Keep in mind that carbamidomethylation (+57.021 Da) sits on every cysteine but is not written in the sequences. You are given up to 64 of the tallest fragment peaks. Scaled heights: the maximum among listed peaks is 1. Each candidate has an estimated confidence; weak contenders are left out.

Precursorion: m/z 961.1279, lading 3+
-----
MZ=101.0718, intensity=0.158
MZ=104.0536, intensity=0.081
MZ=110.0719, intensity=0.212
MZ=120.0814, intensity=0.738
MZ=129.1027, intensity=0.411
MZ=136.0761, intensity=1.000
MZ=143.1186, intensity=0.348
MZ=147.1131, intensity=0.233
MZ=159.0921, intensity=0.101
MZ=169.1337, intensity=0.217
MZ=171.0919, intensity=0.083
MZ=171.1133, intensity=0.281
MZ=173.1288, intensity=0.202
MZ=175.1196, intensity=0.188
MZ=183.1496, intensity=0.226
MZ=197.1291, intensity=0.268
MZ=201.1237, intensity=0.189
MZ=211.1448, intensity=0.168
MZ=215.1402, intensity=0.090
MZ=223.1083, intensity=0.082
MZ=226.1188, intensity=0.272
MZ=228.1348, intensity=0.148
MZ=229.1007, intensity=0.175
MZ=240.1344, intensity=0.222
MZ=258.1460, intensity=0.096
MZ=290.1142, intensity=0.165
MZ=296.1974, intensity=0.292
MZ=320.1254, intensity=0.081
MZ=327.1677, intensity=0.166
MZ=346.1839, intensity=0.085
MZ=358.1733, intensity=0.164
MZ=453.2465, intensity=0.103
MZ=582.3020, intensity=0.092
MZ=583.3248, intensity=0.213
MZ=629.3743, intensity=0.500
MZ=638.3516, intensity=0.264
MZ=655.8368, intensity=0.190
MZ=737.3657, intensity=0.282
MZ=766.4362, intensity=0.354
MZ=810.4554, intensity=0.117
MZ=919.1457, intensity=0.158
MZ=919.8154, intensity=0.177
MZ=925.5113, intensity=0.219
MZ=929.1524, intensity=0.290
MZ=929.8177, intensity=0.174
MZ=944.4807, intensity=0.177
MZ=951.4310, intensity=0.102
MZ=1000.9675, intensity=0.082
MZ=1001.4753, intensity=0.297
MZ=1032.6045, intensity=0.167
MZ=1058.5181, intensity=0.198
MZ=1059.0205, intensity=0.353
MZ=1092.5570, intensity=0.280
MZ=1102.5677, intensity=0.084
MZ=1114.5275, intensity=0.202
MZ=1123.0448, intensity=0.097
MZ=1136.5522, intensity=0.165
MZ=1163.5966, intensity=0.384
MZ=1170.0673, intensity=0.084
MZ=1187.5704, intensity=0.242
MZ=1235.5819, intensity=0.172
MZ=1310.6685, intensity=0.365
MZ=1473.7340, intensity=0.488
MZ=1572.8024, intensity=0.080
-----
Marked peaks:
* 175.12 = y1 +R
* 346.18 = y3 +GN
* 629.37 = y6 +GLL
* 766.44 = y7 +H
* 1092.56 = y9 +YY
* 1163.60 = y10 +A
* 582.30 = y10++
* 1310.67 = y11 +F
* 655.84 = y11++
* 1473.73 = y12 +Y
* 737.37 = y12++
* 1572.80 = y13 +V
* 1058.52 = y18++
* 171.11 = b2 +GL
* 258.15 = b3 +S
* 240.13 = b3-H2O
* 327.17 = b4-H2O
* 143.12 = a2
* 173.13 = int(LS-CO)
* 201.12 = int(LS)
* 101.07 = imm(Q)
* 110.07 = imm(H)
* 120.08 = imm(F)
* 136.08 = imm(Y)
* 1059.02 = y18++ isotope
Peptide: GLSSYEQNDNSLVYFAYYHGLLGNR at M+1 [0.60] or GLSSYEQNDN[Deamidated]SLVYFAYYHGLLGNR [0.25]
Taxon: Homo sapiens; Measured neutral mass: 2880.362 Da (M+1 peak)

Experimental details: Sample origin: Homo sapiens. Conditions of this sample: material: kidney tissue; method: LC-MS/MS, Q Exactive HF. These are HCD spectra.